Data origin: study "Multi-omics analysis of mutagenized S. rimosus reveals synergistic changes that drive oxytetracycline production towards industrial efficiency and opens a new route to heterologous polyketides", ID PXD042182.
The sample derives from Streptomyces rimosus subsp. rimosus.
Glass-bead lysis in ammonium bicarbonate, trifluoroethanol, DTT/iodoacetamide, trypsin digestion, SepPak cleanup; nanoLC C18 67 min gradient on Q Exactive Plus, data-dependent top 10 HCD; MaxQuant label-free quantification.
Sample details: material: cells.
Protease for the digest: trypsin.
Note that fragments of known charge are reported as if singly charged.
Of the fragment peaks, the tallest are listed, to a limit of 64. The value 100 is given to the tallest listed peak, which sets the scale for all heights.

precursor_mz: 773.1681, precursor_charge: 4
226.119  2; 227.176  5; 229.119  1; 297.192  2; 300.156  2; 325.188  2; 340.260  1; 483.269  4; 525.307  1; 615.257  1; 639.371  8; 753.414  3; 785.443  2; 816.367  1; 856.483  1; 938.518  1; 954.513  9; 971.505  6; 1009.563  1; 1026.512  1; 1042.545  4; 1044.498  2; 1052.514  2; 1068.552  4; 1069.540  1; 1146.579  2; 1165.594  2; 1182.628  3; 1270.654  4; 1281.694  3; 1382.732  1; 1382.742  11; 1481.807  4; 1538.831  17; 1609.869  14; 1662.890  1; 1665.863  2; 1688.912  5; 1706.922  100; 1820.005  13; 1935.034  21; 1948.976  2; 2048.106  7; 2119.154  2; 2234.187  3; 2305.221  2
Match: ILLSTGAEADALDLPAGVTVIDVTDRPGPGR
Confidence: 0.99
Chemical formula: C134H225N37O46
Precursor mass error: +0.9 ppm
Intensity explained: 91%
Bonds covered: 19 of 30
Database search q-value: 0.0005
Organism: Streptomyces rimosus
Observed mass: 3088.643 Da
Order taken from the database: S4-E8, V23-D25, P27-R31
Assignments: internal PAG = 226.119; b2 = 227.176; internal LD = 229.119; internal DAL = 300.156; internal PAGV = 325.188; b3 = 340.260; y5 = 483.269; internal PAGVTV = 525.307; y6 = 639.371; b8 = 785.443; b9 = 856.483; y9 = 954.513; b10 = 971.505; b11 = 1042.545; y10-NH3 = 1052.514; y10 = 1069.540; y11-NH3 = 1165.594; y11 = 1182.628; b13 = 1270.654; y12 = 1281.694; y13 = 1382.742; y14 = 1481.807; y15 = 1538.831; y16 = 1609.869; y17-H2O = 1688.912; y17 = 1706.922; y18 = 1820.005; y19 = 1935.034; y20 = 2048.106; y21 = 2119.154; y22 = 2234.187; y23 = 2305.221